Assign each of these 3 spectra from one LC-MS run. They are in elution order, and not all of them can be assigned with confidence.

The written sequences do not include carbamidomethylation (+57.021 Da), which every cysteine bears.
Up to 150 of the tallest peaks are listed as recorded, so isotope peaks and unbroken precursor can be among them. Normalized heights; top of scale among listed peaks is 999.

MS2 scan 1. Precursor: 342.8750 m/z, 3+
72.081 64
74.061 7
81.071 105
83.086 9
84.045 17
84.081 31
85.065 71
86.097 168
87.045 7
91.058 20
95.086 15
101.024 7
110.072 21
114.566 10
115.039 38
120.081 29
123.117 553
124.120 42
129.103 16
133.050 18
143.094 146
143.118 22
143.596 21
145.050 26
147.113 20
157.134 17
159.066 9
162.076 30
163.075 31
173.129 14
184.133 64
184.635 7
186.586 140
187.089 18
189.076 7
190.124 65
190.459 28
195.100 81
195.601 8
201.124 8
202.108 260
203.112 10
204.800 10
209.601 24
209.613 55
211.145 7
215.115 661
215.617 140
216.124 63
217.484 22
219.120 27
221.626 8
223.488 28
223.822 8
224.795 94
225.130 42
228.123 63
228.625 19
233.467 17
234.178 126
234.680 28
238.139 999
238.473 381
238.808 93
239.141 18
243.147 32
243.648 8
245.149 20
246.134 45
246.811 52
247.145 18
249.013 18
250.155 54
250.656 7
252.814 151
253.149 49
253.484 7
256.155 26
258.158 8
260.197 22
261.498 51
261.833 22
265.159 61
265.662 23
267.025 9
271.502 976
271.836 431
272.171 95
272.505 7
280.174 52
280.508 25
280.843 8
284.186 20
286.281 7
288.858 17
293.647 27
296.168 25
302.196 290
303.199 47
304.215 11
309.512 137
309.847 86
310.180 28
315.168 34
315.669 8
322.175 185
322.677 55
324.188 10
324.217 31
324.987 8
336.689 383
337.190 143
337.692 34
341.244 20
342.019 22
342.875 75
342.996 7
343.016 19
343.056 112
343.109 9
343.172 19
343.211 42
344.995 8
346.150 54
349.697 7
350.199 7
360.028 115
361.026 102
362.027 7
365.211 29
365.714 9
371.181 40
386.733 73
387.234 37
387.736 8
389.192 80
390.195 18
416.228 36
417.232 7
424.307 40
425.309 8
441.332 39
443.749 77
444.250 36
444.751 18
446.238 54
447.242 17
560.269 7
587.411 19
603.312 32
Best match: no confident match

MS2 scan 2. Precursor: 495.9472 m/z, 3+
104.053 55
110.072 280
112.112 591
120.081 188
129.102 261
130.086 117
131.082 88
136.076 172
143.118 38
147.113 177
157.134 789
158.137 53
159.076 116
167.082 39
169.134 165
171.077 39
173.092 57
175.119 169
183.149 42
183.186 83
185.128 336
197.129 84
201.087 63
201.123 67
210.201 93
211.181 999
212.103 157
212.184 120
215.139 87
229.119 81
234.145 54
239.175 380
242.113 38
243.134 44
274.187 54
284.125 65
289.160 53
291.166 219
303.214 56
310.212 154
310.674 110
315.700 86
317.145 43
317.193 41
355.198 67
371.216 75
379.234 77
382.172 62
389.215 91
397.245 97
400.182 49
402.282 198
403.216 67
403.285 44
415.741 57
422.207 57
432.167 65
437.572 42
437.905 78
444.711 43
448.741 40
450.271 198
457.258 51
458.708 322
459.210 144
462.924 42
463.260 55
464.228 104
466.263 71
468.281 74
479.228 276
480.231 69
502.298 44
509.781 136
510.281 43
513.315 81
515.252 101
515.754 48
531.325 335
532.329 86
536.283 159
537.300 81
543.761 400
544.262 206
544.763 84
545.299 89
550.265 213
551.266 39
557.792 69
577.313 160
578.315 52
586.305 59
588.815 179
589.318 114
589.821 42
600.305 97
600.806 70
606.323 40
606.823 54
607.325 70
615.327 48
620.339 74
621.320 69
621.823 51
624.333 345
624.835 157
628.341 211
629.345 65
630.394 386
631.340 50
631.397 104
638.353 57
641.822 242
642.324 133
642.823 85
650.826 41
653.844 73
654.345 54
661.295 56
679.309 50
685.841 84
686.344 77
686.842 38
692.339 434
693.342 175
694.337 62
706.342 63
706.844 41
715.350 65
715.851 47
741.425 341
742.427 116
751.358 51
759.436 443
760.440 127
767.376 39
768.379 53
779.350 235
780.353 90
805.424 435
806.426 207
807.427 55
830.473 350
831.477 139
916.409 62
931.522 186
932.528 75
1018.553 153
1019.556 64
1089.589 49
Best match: no peptide assigned
Part of the spectrum fits: AIIDIM[+15.9949]AAR (2+), giving y1 175.119 | b2 185.128 | y3 317.193 | y4 464.228 | y5 577.313 | y6 692.339 | y7 805.424

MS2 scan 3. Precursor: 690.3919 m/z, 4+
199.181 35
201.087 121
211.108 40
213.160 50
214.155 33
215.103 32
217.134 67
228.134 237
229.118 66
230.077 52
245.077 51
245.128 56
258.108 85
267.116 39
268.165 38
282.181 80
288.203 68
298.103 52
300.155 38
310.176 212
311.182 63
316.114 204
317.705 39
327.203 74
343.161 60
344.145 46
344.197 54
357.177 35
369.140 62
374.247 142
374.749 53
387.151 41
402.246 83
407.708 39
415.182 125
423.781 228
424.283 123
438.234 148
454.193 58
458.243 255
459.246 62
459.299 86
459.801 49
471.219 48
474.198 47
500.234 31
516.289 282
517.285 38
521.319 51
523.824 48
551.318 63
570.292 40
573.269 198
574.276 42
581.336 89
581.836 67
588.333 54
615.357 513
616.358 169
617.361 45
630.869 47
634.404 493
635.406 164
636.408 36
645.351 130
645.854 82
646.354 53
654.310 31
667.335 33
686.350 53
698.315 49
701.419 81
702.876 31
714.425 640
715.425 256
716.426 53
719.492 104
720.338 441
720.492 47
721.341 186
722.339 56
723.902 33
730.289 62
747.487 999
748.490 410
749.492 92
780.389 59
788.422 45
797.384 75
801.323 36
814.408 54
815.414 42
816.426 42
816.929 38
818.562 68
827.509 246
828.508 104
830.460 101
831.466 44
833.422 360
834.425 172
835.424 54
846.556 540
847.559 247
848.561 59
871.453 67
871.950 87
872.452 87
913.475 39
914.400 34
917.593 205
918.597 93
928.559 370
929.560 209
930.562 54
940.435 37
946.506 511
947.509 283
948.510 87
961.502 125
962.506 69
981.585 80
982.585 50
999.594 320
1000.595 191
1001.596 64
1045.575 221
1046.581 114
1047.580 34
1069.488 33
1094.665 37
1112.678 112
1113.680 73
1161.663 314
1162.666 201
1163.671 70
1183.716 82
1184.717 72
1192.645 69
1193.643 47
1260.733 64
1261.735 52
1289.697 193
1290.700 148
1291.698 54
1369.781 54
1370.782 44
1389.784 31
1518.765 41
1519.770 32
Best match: unknown

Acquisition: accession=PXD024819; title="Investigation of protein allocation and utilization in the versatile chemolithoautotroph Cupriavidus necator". The sample was prepared from Cupriavidus necator H16. Experimental condition: strain: H16 (DSM 428); genome: GCA_000009285.2; material: whole cells; setting: chemostat steady state; medium: minimal medium, ammonium limitation (fructose carbon source); dilution rate: 0.20 per hour. Proteins were digested with trypsin. Instrument: Q Exactive HF (fragmentation by HCD).